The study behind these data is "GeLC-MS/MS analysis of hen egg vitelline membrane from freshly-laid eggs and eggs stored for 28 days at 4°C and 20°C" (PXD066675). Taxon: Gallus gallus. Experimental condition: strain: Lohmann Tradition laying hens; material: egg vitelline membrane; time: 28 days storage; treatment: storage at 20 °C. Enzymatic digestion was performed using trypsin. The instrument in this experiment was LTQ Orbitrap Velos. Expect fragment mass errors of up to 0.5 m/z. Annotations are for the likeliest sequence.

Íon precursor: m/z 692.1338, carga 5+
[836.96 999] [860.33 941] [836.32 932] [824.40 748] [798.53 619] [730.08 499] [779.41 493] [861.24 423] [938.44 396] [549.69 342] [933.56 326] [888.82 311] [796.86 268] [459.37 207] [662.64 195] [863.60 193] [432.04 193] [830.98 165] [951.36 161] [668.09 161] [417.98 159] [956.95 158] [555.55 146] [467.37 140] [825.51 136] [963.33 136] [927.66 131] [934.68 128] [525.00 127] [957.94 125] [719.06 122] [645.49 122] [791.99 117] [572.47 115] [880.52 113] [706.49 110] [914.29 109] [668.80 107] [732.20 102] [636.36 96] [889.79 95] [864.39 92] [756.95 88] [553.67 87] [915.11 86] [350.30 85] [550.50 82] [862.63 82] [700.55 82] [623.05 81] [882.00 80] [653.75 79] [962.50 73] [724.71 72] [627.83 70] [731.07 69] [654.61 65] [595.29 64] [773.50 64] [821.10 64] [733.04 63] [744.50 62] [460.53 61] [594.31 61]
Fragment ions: 836.32 -> y23^3 | 824.40 -> y15^2 | 798.53 -> y22^3 | 730.08 -> y20^3 | 779.41 -> y21^3 | 938.44 -> y17^2 | 888.82 -> y16^2 | 459.37 -> y4 | 951.36 -> b8 | 668.09 -> y12^2 | 572.47 -> y5 | 744.50 -> y7 | 460.53 -> y4 13C | 594.31 -> y11^2
Leading candidate: QFC[Carbamidomethyl]HSGYANGFALKVEPSQ[Deamidated]FGRDDTALNGIR
Chance of being right: 0.35
Alternative assignments: QFC[Carbamidomethyl]HSGYANGFALKVEPSQFGRDDTALN[Deamidated]GIR - 0.10; QFC[Carbamidomethyl]HSGYAN[Deamidated]GFALKVEPSQFGRDDTALNGIR - 0.10
Measured neutral mass: 3455.633 Da